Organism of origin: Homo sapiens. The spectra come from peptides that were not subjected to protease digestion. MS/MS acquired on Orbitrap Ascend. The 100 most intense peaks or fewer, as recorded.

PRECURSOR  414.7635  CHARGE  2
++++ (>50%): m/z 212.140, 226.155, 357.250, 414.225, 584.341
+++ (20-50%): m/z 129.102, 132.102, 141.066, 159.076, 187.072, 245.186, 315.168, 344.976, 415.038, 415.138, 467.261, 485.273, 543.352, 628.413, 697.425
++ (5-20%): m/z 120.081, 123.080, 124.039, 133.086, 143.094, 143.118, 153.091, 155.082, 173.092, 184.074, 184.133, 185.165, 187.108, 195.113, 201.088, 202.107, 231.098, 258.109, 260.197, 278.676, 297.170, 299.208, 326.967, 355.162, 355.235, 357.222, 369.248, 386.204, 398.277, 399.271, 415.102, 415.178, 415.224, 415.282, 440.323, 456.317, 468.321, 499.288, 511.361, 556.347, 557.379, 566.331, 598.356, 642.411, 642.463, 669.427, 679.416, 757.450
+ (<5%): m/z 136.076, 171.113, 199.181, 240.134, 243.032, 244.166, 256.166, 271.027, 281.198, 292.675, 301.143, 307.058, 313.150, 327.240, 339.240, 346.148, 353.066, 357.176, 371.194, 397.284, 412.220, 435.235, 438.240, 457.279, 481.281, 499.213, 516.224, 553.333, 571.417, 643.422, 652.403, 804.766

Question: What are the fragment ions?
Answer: y1 = 132.102; y2 = 245.186; y5 = 571.417; b2 = 187.072; b3 = 258.109; b4 = 386.204; b5 = 485.273; b6 = 584.341; b6++ = 292.675; b7 = 697.425; b5-H2O = 467.261; b6-H2O = 566.331; b7-H2O = 679.416; a2 = 159.076; a5 = 457.279; a6 = 556.347; a7 = 669.427; int. AKV = 299.208; int. KVV = 327.240; int. AKVV = 398.277; int. KVVL = 440.323

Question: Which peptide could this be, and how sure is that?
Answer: GEAKVVLL
Reliability: secure

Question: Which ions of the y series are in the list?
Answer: y1, y2 and y5.

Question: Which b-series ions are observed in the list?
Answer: b2, b3, b4, b5, b6 and b7.

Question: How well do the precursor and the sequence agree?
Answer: Taking 414.7631 as the calculated m/z, the error equals +1.0 ppm.